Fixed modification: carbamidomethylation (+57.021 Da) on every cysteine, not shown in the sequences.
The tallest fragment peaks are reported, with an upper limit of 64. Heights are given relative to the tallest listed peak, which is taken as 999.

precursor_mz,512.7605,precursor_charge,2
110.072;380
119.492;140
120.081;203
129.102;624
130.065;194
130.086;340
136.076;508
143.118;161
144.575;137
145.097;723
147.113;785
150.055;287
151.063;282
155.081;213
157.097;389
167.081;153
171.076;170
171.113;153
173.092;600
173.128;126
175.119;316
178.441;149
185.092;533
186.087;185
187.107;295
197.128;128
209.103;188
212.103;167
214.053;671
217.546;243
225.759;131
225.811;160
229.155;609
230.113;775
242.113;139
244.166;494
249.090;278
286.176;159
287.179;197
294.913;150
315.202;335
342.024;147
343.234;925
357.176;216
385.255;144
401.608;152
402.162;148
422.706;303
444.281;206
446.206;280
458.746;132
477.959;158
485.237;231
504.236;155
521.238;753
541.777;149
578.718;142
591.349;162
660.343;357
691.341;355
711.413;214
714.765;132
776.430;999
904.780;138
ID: TM[+15.9949]GQFTPVK [99%]
PTMs: oxidation on M2
Formula: C45H73N11O14S
Calculated monoisotopic mass: 1023.5059 Da
Precursor error: +0.5 ppm
Cleavages seen: 5 of 8
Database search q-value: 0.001
Species: Phaffia rhodozyma
Observed mass: 1023.506 Da
Peak annotations: 120.081 [imm(F)], 129.102 [y1-H2O], 130.086 [y1-NH3], 147.113 [y1], 185.092 [b2-CH4SO], 229.155 [y2-NH3], 242.113 [b3-CH4SO], 249.090 [b2], 343.234 [y3], 444.281 [y4], 591.349 [y5], 776.430 [y7]

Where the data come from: The sample comes from Phaffia rhodozyma. Recorded for this sample: strain: CBS 6938; genotype: wild type; material: cells; time: 12 h culture; extract: K-ε-GG ubiquitin remnant peptide enrichment. Digestion of the proteins employed trypsin. The peptide ions were fragmented by HCD; the mass spectrometer was Q Exactive HF-X.